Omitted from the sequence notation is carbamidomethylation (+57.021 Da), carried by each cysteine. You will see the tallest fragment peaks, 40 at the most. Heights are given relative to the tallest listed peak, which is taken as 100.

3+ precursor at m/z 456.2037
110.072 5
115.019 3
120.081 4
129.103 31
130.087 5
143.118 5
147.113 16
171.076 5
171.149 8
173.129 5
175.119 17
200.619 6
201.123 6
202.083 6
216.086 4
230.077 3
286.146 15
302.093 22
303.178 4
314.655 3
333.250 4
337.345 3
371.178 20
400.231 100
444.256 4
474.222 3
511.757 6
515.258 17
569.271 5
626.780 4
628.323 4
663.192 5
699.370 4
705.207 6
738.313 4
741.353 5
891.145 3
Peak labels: 175.119: y_1 +R, 303.178: y_2 +Q, 400.231: y_3 +P, 200.619: y_3(2+), 515.258: y_4 +D, 511.757: y_9(2+), 569.271: y_10(2+) +D, 626.780: y_11(2+) +D, 230.077: b_2 +ND, 202.083: a_2, 110.072: immonium H
Possible peptides:
1. NDDGHEALDPQR (99%)
Molecular formula: C54H83N19O23 | Calculated monoisotopic mass: 1365.5909 Da | Share of listed intensity explained: 47% | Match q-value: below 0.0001 | Organism: Liquorilactobacillus hordei

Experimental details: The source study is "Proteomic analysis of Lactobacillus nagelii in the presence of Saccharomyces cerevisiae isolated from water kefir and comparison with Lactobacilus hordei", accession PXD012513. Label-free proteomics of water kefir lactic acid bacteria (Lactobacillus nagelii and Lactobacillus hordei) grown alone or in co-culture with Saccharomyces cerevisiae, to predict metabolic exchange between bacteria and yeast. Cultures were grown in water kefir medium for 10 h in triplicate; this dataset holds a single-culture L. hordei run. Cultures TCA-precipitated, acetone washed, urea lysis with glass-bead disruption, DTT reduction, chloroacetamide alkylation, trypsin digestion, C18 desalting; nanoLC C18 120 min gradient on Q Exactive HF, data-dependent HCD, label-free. Sample details: organism: Liquorilactobacillus hordei; strain: TMW 1.1822; material: whole culture cells; treatment: none (single culture); time: 10 hour; medium: water kefir medium. Digest: trypsin. Instrument used: Q Exactive HF. Fragmentation used: HCD.